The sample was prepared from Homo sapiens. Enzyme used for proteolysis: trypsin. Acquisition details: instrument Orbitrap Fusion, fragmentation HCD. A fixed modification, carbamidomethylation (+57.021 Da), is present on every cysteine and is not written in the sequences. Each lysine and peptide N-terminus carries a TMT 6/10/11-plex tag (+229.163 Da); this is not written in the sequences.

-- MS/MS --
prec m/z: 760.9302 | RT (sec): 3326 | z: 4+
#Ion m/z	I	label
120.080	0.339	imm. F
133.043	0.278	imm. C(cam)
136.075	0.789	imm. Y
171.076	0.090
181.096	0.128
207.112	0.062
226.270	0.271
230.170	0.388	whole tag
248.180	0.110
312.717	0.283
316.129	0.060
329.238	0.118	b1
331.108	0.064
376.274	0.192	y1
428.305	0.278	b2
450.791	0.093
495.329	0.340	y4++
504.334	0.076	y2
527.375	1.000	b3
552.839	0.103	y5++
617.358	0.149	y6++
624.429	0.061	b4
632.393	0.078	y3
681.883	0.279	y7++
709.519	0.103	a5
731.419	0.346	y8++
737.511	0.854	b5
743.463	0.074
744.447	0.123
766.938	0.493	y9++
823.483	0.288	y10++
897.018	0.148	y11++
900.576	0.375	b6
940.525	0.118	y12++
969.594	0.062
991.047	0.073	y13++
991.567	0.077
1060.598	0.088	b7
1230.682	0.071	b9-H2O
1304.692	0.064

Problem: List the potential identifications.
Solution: VVVPIYCTSFLAVEEDKQQK - 99%

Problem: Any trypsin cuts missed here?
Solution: 1 left uncut: after K17.